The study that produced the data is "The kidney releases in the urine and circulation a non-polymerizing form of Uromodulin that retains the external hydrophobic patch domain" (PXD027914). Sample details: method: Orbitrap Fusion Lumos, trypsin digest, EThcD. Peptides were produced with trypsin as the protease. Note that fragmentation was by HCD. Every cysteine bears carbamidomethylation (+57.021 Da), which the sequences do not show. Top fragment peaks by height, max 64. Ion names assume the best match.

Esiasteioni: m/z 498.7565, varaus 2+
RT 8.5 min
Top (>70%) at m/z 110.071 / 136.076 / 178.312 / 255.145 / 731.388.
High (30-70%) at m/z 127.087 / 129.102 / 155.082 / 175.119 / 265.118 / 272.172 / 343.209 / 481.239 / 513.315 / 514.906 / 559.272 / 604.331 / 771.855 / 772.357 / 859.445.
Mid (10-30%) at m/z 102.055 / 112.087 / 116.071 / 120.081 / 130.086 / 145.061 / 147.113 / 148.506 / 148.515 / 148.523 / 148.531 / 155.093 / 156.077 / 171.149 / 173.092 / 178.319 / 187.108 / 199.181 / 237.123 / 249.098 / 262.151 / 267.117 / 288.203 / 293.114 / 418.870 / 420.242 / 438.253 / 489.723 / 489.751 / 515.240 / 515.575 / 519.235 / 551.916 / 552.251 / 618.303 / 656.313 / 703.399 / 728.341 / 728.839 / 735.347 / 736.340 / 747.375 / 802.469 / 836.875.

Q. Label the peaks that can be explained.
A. 175.119: y1 +R, 272.172: y2 +P, 519.235: y4 +SC, 618.303: y5 +V, 731.388: y6 +L, 859.445: y7 +Q, 255.145: y2-NH3, 249.098: b2-NH3, 489.751: precursor-H2O 2+, 110.071: H immonium, 112.087: R-NH3 immonium

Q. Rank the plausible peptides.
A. HQLVSCPR, probability 0.99

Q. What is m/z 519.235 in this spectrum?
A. The peak at m/z 519.235 is the ion y4, which here means the last 4 residues (SCPR), charge 1+.